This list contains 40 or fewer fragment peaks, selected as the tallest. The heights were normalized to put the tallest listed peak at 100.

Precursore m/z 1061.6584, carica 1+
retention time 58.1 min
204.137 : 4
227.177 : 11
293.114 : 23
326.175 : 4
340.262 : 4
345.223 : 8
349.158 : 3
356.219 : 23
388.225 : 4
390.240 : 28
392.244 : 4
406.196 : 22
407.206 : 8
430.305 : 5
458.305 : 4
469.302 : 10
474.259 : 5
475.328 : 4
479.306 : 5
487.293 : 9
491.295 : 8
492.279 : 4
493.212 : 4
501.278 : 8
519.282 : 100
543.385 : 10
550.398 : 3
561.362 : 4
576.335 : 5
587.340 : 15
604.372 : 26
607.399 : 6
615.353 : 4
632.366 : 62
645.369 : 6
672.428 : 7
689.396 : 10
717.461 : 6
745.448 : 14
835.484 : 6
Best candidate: ILYEILLGK [99%]
Mods: none
Calculated mass: 1060.6532 Da
Precursor mass error: -2.0 ppm
Matched intensity: 76%
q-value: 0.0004
Precursor neutral mass: 1060.651 Da
Residues the ladder does not order: G8-K9
Identified fragments:
- 204.14: y2
- 227.18: b2
- 293.11: int(YE)
- 340.26: int(ILL)
- 356.22: int(EIL)
- 390.24: b3
- 406.20: int(LYE)
- 407.21: int(LYE) 13C
- 430.31: y4
- 469.30: int(EILL)
- 501.28: b4-H2O
- 519.28: b4
- 543.39: y5
- 604.37: a5
- 632.37: b5
- 672.43: y6
- 717.46: a6
- 745.45: b6
- 835.48: y7

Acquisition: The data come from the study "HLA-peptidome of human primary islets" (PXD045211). The sample is from Homo sapiens. Recorded for this sample: material: pancreatic islets; clinical group: non-diabetic donor; treatment: none (untreated); extract: HLA class I-bound peptides (W6/32 immunoprecipitation). Undigested sample; no protease applied. The mass spectrometer used for acquisition was timsTOF SCP.